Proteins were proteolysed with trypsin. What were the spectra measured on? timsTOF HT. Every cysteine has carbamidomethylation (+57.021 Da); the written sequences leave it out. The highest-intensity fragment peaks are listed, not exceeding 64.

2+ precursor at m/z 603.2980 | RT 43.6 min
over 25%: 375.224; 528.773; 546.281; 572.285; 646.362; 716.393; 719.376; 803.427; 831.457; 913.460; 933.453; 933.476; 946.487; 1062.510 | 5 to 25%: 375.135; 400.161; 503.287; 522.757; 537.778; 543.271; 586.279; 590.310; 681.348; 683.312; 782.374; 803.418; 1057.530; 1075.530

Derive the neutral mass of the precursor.
1204.581 Da; that is (m/z − 1.00728) times 2.

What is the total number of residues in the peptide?
Its length is 10 residues.

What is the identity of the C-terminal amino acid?
Lysine, written K.

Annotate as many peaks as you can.
y3 375.224
y4 503.287
y5 590.310
y7 831.457
y8 946.487
y9^2 537.778
b3 375.135
y9-NH3 1057.530
y9-H2O^2 528.773

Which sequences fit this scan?
MQDLQSQLDK
How sure: confident, 99%

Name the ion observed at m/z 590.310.
Ion: y5. m/z: 590.310. Corresponds to the last 5 residues (SQLDK), charge 1+.

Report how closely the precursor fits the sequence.
Referenced to the computed m/z of 603.2952, the error is +4.7 ppm.